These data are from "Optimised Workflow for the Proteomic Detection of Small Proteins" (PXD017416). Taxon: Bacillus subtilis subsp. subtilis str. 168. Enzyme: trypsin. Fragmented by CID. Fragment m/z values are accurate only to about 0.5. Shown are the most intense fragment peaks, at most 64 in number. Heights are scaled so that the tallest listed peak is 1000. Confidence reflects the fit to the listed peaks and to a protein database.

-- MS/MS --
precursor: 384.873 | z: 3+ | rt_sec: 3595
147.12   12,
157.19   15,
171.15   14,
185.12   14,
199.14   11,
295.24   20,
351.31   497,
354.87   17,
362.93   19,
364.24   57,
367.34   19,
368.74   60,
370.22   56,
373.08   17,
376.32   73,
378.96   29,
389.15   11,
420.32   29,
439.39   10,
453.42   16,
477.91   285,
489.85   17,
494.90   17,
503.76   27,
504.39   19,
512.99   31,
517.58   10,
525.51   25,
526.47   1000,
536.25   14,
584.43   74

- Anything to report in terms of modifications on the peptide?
  No, there is none to report.

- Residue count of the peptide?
  Number of residues: 9.

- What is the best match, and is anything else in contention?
  TPDRFFLEK - 0.99

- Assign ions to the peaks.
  {"351.31": "y8(3+)", "378.96": "parent-18(3+)", "420.32": "y6(2+)", "477.91": "y7(2+)", "503.76": "b8(2+)", "526.47": "y8(2+)"}

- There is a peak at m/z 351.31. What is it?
  At m/z 351.31 the ion is y8(3+), which denotes the last 8 residues (PDRFFLEK), charge 3+.

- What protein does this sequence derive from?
  DNA-directed RNA polymerase subunit beta' (rpoC, P37871), residues 590 to 598.